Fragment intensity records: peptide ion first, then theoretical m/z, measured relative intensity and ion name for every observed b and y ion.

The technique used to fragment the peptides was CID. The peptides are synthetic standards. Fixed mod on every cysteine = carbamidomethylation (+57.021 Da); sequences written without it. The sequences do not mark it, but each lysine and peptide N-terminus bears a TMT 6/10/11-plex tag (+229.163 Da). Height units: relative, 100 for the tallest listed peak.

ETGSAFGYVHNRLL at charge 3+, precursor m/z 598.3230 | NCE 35
326.698: 32.0 = y5^2;
359.213: 3.0 = b1;
376.232: 17.0 = y6^2;
401.287: 9.0 = y3;
457.764: 11.0 = y7^2;
460.260: 1.0 = b2;
486.275: 21.0 = y8^2;
515.330: 47.0 = y4;
517.282: 82.0 = b3;
559.809: 45.0 = y9^2;
604.314: 6.0 = b4;
638.844: 2.0 = y11^2;
639.819: 14.0 = b10^2;
652.389: 100.0 = y5;
667.354: 5.0 = y12^2;
675.351: 51.0 = b5;
696.841: 8.0 = b11^2;
717.878: 3.0 = y13^2;
751.457: 35.0 = y6;
774.891: 4.0 = b12^2;
822.419: 17.0 = b6;
831.433: 3.0 = b13^2;
879.441: 56.0 = b7;
914.521: 11.0 = y7;
971.542: 15.0 = y8;
1042.504: 25.0 = b8;
1118.611: 2.0 = y9;
1141.573: 15.0 = b9

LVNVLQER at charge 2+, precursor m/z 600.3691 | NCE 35
175.119: 21.0 = y1;
304.162: 5.0 = y2;
343.254: 56.0 = b1;
379.711: 6.0 = y6^2;
429.246: 2.0 = y7^2;
432.220: 12.0 = y3;
442.323: 37.0 = b2;
545.304: 21.0 = y4;
556.366: 68.0 = b3;
644.373: 32.0 = y5;
655.434: 92.0 = b4;
758.416: 52.0 = y6;
768.518: 89.0 = b5;
857.484: 100.0 = y7;
896.577: 51.0 = b6;
1025.619: 70.0 = b7

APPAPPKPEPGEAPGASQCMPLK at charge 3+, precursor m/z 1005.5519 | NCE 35
301.207: 11.1 = b1;
376.276: 9.7 = y1;
398.260: 2.8 = b2;
489.360: 2.8 = y2;
495.313: 2.8 = b3;
559.360: 12.5 = b7^2;
566.350: 13.9 = b4;
586.413: 29.2 = y3;
659.346: 16.7 = y10^2;
663.403: 12.5 = b5;
672.408: 27.8 = b9^2;
694.865: 4.2 = y11^2;
717.453: 8.3 = y4;
720.934: 1.4 = b10^2;
759.386: 1.4 = y12^2;
787.897: 2.8 = y13^2;
813.966: 25.0 = b12^2;
836.423: 16.7 = y14^2;
849.485: 30.5 = b13^2;
877.484: 12.5 = y5;
898.011: 5.6 = b14^2;
900.945: 2.8 = y15^2;
926.522: 1.4 = b15^2;
949.471: 5.6 = y16^2;
962.041: 9.7 = b16^2;
1069.586: 4.2 = b18^2;
1092.574: 9.7 = y7;
1117.713: 5.6 = b7;
1128.100: 2.8 = y17^2;
1149.601: 6.9 = b19^2;
1163.611: 5.6 = y8;
1176.626: 4.2 = y18^2;
1214.766: 5.6 = b8;
1220.633: 2.8 = y9;
1225.153: 59.7 = y19^2;
1260.671: 9.7 = y20^2;
1263.648: 4.2 = b21^2;
1309.198: 6.9 = y21^2;
1317.686: 30.5 = y10;
1320.190: 5.6 = b22^2;
1343.809: 4.2 = b9;
1357.724: 100.0 = y22^2;
1388.723: 8.3 = y11;
1626.926: 1.4 = b12;
1671.840: 11.1 = y14;
1697.963: 4.2 = b13;
1897.935: 4.2 = y16

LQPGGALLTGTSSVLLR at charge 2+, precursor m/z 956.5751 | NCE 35
343.254: 16.0 = b1;
401.287: 1.0 = y3;
471.313: 43.0 = b2;
500.355: 1.0 = y4;
587.388: 2.0 = y5;
625.387: 3.0 = b4;
674.420: 3.0 = y6;
682.409: 5.0 = b5;
753.446: 10.0 = b6;
775.467: 2.0 = y7;
785.452: 2.0 = y16^2;
832.489: 9.0 = y8;
866.530: 13.0 = b7;
933.536: 18.0 = y9;
979.614: 10.0 = b8;
1046.620: 11.0 = y10;
1080.661: 5.0 = b9;
1137.683: 2.0 = b10;
1159.704: 9.0 = y11;
1230.742: 4.0 = y12;
1238.731: 3.0 = b11;
1287.763: 5.0 = y13;
1325.763: 1.0 = b12;
1344.785: 6.0 = y14;
1412.795: 2.0 = b13;
1441.837: 100.0 = y15;
1511.863: 3.0 = b14;
1569.896: 18.0 = y16;
1624.947: 3.0 = b15;
1738.031: 7.0 = b16

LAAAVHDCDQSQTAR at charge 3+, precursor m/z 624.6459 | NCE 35
246.156: 2.0 = y2;
343.254: 4.0 = b1;
347.204: 4.0 = y3;
396.750: 15.0 = b6^2;
414.291: 5.0 = b2;
454.264: 27.0 = b7^2;
475.262: 5.0 = y4;
485.328: 16.0 = b3;
534.279: 8.0 = b8^2;
556.366: 63.0 = b4;
562.294: 15.0 = y5;
591.792: 35.0 = b9^2;
609.252: 17.0 = y10^2;
655.434: 100.0 = b5;
658.786: 2.0 = y11^2;
690.353: 35.0 = y6;
694.305: 1.0 = y12^2;
699.338: 4.0 = b11^2;
729.823: 1.0 = y13^2;
763.367: 7.0 = b12^2;
765.342: 5.0 = y14^2;
792.493: 7.0 = b6;
805.380: 24.0 = y7;
813.891: 3.0 = b13^2;
849.409: 5.0 = b14^2;
907.520: 2.0 = b7;
965.411: 31.0 = y8;
1080.438: 44.0 = y9;
1217.496: 5.0 = y10

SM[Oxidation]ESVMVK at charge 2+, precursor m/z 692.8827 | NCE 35
317.202: 25.0 = b1;
376.276: 100.0 = y1;
464.238: 8.0 = b2;
475.344: 50.0 = y2;
534.785: 2.0 = y7^2;
593.280: 33.0 = b3;
606.385: 77.0 = y3;
680.312: 9.0 = b4;
705.453: 28.0 = y4;
779.381: 26.0 = b5;
792.485: 84.0 = y5;
910.421: 32.0 = b6;
921.528: 27.0 = y6;
1009.490: 42.0 = b7;
1068.563: 11.0 = y7

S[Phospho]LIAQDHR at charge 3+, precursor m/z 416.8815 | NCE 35
156.593: 9.0 = y2^2;
175.119: 71.0 = y1;
214.106: 3.0 = y3^2;
278.135: 13.0 = y4^2;
312.178: 47.0 = y2;
313.654: 100.0 = y5^2;
370.196: 12.0 = y6^2;
397.169: 20.0 = b1;
427.205: 28.0 = y3;
510.253: 10.0 = b2;
537.763: 20.0 = b7^2;
555.263: 45.0 = y4;
623.337: 80.0 = b3;
626.300: 43.0 = y5;
694.374: 15.0 = b4;
822.432: 1.0 = b5;
937.459: 5.0 = b6

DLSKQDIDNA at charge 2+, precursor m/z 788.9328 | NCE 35
345.197: 5.0 = b1;
458.281: 2.0 = b2;
515.818: 5.0 = b5^2;
545.313: 2.0 = b3;
573.332: 61.0 = b6^2;
629.874: 11.0 = b7^2;
687.387: 100.0 = b8^2;
744.409: 39.0 = b9^2;
902.571: 2.0 = b4;
1030.630: 1.0 = b5;
1032.552: 2.0 = y7;
1119.584: 3.0 = y8;
1145.657: 1.0 = b6;
1232.668: 5.0 = y9

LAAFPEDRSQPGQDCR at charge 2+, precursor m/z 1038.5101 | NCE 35
335.150: 32.3 = y2;
343.254: 8.8 = b1;
414.291: 11.8 = b2;
474.204: 2.9 = y8^2;
485.328: 17.7 = b3;
552.254: 2.9 = y9^2;
608.830: 5.9 = b9^2;
632.397: 23.5 = b4;
722.815: 5.9 = y12^2;
732.309: 23.5 = y6;
749.896: 5.9 = b12^2;
796.350: 47.1 = y13^2;
813.925: 2.9 = b13^2;
831.868: 5.9 = y14^2;
858.492: 20.6 = b6;
860.368: 5.9 = y7;
867.387: 8.8 = y15^2;
871.439: 14.7 = b14^2;
947.400: 20.6 = y8;
951.454: 23.5 = b15^2;
973.519: 100.0 = b7;
1103.501: 35.3 = y9;
1129.620: 5.9 = b8;
1216.652: 5.9 = b9;
1218.528: 11.8 = y10;
1344.711: 17.7 = b10;
1444.623: 5.9 = y12;
1741.871: 91.2 = b14;
1901.901: 5.9 = b15

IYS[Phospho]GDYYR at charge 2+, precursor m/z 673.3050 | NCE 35
338.182: 4.0 = y2;
343.254: 8.0 = b1;
501.246: 100.0 = y3;
502.181: 22.0 = y7^2;
506.318: 6.0 = b2;
616.273: 18.0 = y4;
730.337: 2.0 = b4;
840.292: 4.0 = y6;
845.364: 38.0 = b5;
1003.356: 4.0 = y7;
1008.428: 6.0 = b6;
1171.491: 5.0 = b7

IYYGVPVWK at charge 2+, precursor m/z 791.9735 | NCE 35
343.254: 15.0 = b1;
376.276: 10.0 = y1;
506.318: 18.0 = b2;
562.355: 19.0 = y2;
661.423: 2.0 = y3;
669.381: 16.0 = b3;
726.402: 34.0 = b4;
758.476: 100.0 = y4;
825.471: 61.0 = b5;
857.545: 6.0 = y5;
914.566: 21.0 = y6;
922.524: 1.0 = b6;
1021.592: 9.0 = b7;
1077.629: 17.0 = y7;
1207.671: 4.0 = b8;
1240.693: 25.0 = y8

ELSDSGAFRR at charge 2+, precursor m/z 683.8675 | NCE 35
331.220: 2.0 = y2;
347.193: 1.3 = y6^2;
359.213: 5.3 = b1;
472.297: 3.3 = b2;
504.765: 4.0 = y9^2;
559.329: 2.7 = b3;
596.812: 15.3 = b9^2;
606.347: 66.7 = y5;
674.356: 100.0 = b4;
693.379: 33.3 = y6;
761.388: 1.3 = b5;
808.406: 2.0 = y7;
818.409: 0.7 = b6;
889.446: 1.3 = b7;
895.438: 1.3 = y8;
1008.522: 4.0 = y9;
1036.515: 2.7 = b8;
1192.616: 33.3 = b9